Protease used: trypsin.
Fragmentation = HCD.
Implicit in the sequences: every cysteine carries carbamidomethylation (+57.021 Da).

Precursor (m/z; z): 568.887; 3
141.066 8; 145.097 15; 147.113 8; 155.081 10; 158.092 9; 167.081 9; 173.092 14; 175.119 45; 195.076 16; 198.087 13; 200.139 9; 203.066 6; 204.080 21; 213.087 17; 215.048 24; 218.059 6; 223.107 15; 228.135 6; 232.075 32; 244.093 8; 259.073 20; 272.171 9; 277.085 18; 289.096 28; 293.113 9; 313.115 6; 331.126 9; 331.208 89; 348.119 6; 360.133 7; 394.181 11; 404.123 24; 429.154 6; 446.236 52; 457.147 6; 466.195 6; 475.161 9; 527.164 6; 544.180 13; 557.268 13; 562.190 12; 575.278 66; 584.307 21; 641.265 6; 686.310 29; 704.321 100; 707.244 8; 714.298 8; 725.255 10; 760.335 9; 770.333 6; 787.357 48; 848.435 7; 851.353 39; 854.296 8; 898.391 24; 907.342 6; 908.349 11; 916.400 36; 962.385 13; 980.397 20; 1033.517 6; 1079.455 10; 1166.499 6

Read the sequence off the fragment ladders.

The precursor appears at m/z 568.887 with charge 3+; its neutral mass is 1703.639 Da.

y series, C-terminal end first, starting from the mass of water plus a proton (19.018):
y1 175.119: +156.101 = R
y(n) 331.208: +156.089 = maybe R, or G + V; order not shown
y(n) 446.236: +115.028 = D
y(n) 575.278: +129.042 = E
y(n) 704.321: +129.043 = E
y(n) 851.353: +147.032 = M(+15.99)
y(n) 980.397: +129.044 = E
MH+ - last y ion: 724.25 = residues not identified by this step

Beginning at a proton (1.007), read the b ions from the N-terminus:
b2 232.075: +231.068 = maybe A + C(+57.02); order not shown
b3 289.096: +57.021 = G
b4 360.133: +71.037 = A
b5 475.161: +115.028 = D
b6 562.190: +87.029 = S
b7 725.255: +163.065 = Y
b8 854.296: +129.041 = E

Together the steps give (231.068 Da)GADSYEM(ox)EED(156.089 Da)R, with each open stretch written as its mass.

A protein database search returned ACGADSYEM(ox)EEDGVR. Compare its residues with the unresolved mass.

AC(cam) accounts for the 231.068 gap (calc. 231.068).
GV accounts for the 156.089 gap (calc. 156.090).
Total: 1703.640 Da calculated, 1703.639 Da from the precursor.

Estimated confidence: 0.99
What each peak is:
y1-17 158.092
y1 175.119
DS internal 203.066
a2 204.080
CG internal 218.059
b2 232.075
GAD internal 244.093
EM(ox)-18 internal 259.073
EM(ox) internal 277.085
b3 289.096
YE internal 293.113
GADS internal 331.126
y3 331.208
b4 360.133
CGAD internal 404.123
y4 446.236
b5-18 457.147
b5 475.161
b6-18 544.180
y5-18 557.268
b6 562.190
y5 575.278
y6-18 686.310
y6 704.321
b7-18 707.244
b7 725.255
y7-64 787.357
y7 851.353
b8 854.296
y8-64 916.400
y8-18 962.385
y8 980.397
y9-64 1079.455
y10-64 1166.499